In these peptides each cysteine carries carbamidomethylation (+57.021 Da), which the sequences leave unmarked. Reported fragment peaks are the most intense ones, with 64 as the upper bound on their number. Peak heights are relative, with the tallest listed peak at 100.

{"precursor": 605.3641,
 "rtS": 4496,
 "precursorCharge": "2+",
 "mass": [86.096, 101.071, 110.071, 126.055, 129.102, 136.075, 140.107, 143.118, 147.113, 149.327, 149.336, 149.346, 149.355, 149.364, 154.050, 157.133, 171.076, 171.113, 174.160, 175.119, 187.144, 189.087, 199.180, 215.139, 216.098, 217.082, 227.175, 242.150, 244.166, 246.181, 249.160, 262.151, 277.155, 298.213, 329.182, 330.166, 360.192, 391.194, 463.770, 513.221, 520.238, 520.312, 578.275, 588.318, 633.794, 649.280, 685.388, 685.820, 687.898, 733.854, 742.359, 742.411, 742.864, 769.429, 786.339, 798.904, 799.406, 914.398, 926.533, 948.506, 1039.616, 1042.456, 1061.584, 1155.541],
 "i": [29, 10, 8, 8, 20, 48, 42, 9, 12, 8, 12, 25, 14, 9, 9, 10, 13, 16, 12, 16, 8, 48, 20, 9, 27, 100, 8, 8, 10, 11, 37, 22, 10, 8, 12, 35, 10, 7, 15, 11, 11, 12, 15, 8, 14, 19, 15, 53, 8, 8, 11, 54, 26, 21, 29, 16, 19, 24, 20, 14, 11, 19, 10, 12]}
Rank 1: VALK(prop)GPQVDVK
Confidence: 90%
Elemental formula: C55H96N14O16 | Share of listed intensity explained: 20% | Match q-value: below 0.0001 | Organism: Homo sapiens | Observed mass: 1208.714 Da | Order taken from the database: V1-A2, P6-D9
Assignments: 147.11 (y1) | 246.18 (y2) | 685.39 (y6) | 742.41 (y7) | 926.53 (y8) | 463.77 (y8 2+) | 1039.62 (y9) | 520.31 (y9 2+) | 171.11 (b2) | 129.10 (y1-H2O) | 143.12 (a2) | 86.10 (imm L/I) | 101.07 (imm Q)

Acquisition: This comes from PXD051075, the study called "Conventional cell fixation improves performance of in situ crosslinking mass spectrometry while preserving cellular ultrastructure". Species listed for the study: Escherichia coli and Homo sapiens. Experimental condition: strain: A549; material: cells; treatment: 4% formaldehyde fixation; dose: 1 mM labeling reagent; time: 30 min labeling; medium: Ham's F-12K with 10% FBS. The protease here was trypsin. Spectra were recorded on Orbitrap Eclipse using HCD fragmentation.